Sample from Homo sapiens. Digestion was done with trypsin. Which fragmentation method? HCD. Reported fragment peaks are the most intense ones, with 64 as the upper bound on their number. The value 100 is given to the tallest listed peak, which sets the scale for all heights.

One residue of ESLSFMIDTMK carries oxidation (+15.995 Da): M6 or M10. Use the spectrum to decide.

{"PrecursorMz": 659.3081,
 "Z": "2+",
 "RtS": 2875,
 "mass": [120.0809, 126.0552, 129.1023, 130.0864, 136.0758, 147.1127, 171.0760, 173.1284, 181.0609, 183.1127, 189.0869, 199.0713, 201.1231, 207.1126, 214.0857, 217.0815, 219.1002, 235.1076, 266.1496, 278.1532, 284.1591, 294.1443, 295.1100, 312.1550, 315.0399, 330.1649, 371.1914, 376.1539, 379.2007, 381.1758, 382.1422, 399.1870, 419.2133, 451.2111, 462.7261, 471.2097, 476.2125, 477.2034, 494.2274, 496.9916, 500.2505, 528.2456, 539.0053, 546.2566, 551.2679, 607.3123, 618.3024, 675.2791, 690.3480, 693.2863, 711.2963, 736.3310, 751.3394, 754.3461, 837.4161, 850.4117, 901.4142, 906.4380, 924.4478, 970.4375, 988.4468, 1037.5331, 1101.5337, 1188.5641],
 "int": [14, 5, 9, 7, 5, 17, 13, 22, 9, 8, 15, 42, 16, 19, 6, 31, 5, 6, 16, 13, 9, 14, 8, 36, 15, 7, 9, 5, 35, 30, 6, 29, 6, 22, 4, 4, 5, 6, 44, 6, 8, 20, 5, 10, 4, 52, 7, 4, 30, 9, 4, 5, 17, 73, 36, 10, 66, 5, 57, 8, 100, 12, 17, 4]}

The position is M6, as in ESLSFM[Oxidation]IDTMK. What is seen for y3 at 379.2007, y4 at 494.2274 and y5 at 607.3123 fits M6 and does not fit M10.

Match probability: 99%
Assignments: 120.0809 immonium F, 129.1023 y1-18, 130.0864 y1-17, 147.1127 y1, 173.1284 internal SL-28, 183.1127 internal SL-18, 189.0869 a2, 199.0713 b2-18, 201.1231 internal SL, 207.1126 internal SF-28, 217.0815 b2, 235.1076 internal SF, 278.1532 y2, 295.1100 internal FM[Oxidation], 312.1550 b3-18, 330.1649 b3, 376.1539 internal M[Oxidation]ID, 379.2007 y3, 382.1422 internal SFM[Oxidation], 399.1870 b4-18, 419.2133 y7-64^2+, 451.2111 y7^2+, 476.2125 y4-18, 477.2034 y4-17, 494.2274 y4, 546.2566 b5-18, 551.2679 y9^2+, 607.3123 y5, 690.3480 y6-64, 693.2863 b6-18, 711.2963 b6, 736.3310 y6-18, 754.3461 y6, 837.4161 y7-64, 901.4142 y7, 924.4478 y8-64, 970.4375 y8-18, 988.4468 y8, 1037.5331 y9-64, 1101.5337 y9, 1188.5641 y10